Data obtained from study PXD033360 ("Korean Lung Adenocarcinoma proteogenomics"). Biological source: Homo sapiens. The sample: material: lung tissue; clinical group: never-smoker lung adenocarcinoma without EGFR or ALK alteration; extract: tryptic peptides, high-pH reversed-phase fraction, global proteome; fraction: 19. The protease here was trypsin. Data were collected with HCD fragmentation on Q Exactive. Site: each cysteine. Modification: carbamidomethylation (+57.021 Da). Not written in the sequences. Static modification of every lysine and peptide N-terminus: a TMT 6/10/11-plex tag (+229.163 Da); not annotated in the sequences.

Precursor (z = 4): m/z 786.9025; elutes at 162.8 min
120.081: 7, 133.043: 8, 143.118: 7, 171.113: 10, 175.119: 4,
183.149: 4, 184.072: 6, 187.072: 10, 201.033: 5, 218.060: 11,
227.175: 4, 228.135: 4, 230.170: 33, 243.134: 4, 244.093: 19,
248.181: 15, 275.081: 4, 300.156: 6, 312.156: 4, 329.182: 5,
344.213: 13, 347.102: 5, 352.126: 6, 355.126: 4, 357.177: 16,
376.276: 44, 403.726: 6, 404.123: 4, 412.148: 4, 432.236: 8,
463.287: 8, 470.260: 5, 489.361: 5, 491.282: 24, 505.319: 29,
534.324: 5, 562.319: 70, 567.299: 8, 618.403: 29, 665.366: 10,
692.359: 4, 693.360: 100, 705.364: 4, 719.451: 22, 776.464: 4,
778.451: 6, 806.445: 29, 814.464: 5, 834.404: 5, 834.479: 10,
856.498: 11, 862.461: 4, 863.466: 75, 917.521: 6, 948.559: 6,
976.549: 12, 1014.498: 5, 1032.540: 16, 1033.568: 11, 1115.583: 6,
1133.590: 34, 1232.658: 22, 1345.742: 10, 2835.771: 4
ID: NFAMIGLGCGEGGEIIVTDM(ox)DTIEK - 0.90
Modified residues: oxidation on M20
Molecular formula: C129[13C]8H224N30[15N]2O45S3
Calculated monoisotopic mass: 3143.5595 Da
Precursor mass error: +6.8 ppm
Bond coverage: 13 of 24
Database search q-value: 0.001
From protein: Ubiquitin-like modifier-activating enzyme 1 (UBA1, P22314)
Protein's organism: Homo sapiens
Precursor neutral mass: 3143.581 Da
Residues whose order the peaks leave open: C9-M20
Annotated peaks: 120.08 [Imm-F], 133.04 [Imm-C(cam)], 143.12 [int(IG-CO)], 171.11 [int(IG)], 187.07 [int(GE)], 218.06 [int(GC)], 227.18 [int(II)], 228.14 [int(GLG)], 230.17 [cleaved tag], 243.13 [int(EI)], 244.09 [int(GEG)], 275.08 [int(GCG)], 300.16 [int(GEI)], 344.21 [b1], 347.10 [int(CGE)], 357.18 [int(GGEI)], 376.28 [y1], 404.12 [int(GCGE)], 463.29 [a2], 491.28 [b2], 505.32 [y2], 534.32 [a3], 562.32 [b3], 618.40 [y3], 665.37 [a4], 693.36 [b4], 719.45 [y4], 778.45 [a5], 806.45 [b5], 834.48 [y5], 863.47 [b6], 917.52 [y6-CH4SO], 948.56 [a7], 976.55 [b7], 1032.54 [y7-CH4SO], 1033.57 [b8], 1133.59 [y8-CH4SO], 1232.66 [y9-CH4SO], 1345.74 [y10-CH4SO]